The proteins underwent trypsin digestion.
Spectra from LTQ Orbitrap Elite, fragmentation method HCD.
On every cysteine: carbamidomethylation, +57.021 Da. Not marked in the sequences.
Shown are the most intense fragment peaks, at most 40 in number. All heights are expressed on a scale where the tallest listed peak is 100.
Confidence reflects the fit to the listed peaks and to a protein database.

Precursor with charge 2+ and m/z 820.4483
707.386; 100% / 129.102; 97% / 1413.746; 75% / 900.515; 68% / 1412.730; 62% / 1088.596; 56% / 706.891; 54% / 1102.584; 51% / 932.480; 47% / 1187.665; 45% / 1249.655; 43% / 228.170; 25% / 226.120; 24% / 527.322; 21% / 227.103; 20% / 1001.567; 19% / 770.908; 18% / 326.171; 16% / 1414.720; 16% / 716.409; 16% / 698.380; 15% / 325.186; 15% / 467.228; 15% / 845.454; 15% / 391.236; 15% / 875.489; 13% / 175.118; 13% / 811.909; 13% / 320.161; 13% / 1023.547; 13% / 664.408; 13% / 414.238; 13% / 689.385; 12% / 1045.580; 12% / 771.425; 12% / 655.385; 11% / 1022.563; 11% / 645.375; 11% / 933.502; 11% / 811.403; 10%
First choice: VKYFGLSEAGAQTIR [0.50]; VKYFGLSEAGAQTLR [0.50]
Leucine and isoleucine cannot be told apart here.
Measured neutral mass: 1638.882 Da
Peak assignments under the best match: 175.118 is y1, 645.375 is y6, 716.409 is y7, 845.454 is y8, 932.480 is y9, 1045.580 is y10, 1102.584 is y11, 1249.655 is y12, 1412.730 is y13, 770.908 is y14(2+), 228.170 is b2, 391.236 is b3, 414.238 is int AQTI